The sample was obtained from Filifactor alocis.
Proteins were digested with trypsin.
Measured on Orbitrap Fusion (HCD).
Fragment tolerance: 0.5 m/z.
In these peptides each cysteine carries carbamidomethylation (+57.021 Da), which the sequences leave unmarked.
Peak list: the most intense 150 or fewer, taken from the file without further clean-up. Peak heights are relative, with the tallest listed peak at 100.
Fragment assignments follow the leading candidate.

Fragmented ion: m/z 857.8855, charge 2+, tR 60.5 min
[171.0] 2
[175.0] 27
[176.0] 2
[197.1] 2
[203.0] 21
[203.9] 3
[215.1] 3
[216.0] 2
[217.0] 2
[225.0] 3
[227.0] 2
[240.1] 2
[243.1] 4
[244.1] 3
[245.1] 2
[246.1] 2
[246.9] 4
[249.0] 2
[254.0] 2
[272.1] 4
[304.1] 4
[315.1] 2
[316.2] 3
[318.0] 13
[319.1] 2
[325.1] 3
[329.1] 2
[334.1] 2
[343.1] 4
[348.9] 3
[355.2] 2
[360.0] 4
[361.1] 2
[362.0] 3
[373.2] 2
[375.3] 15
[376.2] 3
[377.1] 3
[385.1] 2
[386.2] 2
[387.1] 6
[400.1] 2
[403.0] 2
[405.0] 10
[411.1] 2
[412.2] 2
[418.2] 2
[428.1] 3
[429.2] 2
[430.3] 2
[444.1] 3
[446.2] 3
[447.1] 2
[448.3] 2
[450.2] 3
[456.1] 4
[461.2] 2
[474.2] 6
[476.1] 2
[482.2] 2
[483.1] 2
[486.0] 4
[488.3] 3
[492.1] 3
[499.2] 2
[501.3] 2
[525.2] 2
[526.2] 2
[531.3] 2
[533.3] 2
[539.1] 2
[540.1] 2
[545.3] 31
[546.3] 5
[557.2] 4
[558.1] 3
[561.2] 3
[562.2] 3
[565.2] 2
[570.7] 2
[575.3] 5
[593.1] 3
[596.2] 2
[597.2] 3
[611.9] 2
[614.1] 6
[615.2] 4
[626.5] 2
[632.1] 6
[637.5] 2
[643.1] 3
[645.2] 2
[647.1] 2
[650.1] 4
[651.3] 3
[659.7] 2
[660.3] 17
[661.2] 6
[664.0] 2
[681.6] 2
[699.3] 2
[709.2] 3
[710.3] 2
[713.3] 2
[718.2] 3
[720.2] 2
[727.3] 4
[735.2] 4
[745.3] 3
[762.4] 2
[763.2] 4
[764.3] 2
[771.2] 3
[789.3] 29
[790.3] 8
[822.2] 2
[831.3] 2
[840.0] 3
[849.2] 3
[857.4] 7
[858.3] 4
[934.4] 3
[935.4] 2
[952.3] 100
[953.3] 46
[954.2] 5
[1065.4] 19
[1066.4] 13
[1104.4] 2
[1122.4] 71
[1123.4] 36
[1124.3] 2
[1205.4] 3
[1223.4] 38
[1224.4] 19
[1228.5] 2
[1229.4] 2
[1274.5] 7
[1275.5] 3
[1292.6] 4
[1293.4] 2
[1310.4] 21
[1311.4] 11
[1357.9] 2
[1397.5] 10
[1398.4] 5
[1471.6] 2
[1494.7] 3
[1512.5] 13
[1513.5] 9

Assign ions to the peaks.
304.1: y2 +ER
375.3: y3 +A
488.3: y4 +L
545.3: y5 +G
660.3: y6 +D
789.3: y7 +E
952.3: y8 +Y
1065.4: y9 +I
1122.4: y10 +G
1223.4: y11 +T
1310.4: y12 +S
1397.5: y13 +S
1512.5: y14 +D
203.0: b2 +AM
318.0: b3 +D
405.0: b4 +S
492.1: b5 +S
593.1: b6 +T
650.1: b7 +G
763.2: b8 +I
934.4: y8-H2O
1104.4: y10-H2O
1205.4: y11-H2O
1292.6: y12-H2O
387.1: b4-H2O
474.2: b5-H2O
632.1: b7-H2O
735.2: a8
175.0: y1 or a2
376.2: y3 M+1
546.3: y5 M+1
661.2: y6 M+1
764.3: b8 M+1
790.3: y7 M+1
953.3: y8 M+1
1066.4: y9 M+1
1123.4: y10 M+1
1224.4: y11 M+1
1311.4: y12 M+1
1398.4: y13 M+1
1513.5: y14 M+1

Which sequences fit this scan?
AMDSSTGIYEDGLAER, probability 99%

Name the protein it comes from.
Anaerobic ribonucleoside-triphosphate reductase (nrdD, D6GQE0), residues 27 to 42.